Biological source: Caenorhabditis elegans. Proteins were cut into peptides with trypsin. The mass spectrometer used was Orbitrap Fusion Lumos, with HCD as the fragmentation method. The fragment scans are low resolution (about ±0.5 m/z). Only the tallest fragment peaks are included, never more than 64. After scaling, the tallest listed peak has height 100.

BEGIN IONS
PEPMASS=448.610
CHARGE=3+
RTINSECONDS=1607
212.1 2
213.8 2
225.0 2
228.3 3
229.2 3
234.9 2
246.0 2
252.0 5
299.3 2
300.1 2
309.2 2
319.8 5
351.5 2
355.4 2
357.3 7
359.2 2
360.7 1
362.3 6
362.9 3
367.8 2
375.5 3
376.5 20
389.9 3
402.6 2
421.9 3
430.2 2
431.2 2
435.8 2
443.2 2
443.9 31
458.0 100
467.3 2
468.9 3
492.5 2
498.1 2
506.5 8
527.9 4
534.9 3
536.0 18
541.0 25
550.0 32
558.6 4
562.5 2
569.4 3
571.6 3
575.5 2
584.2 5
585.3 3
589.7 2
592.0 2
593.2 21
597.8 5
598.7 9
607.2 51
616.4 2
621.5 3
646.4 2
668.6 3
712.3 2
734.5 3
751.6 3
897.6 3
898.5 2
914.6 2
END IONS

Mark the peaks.
y_2+ (246.0), b_5++ (319.8), b_6++ (376.5), y_4+ (430.2), b_7++ (458.0), b_8++ (506.5), b_9-H2O++ (541.0), b_9++ (550.0), y_5+ (593.2), b_10-NH3++ (598.7), b_10++ (607.2), b_6+ (751.6)

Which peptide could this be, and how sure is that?
RIRVLLYPSNI
Certainty: very strong

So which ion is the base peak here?
That's b_7++ at m/z 458.0, in other words the first 7 residues (RIRVLLY), charge 2+.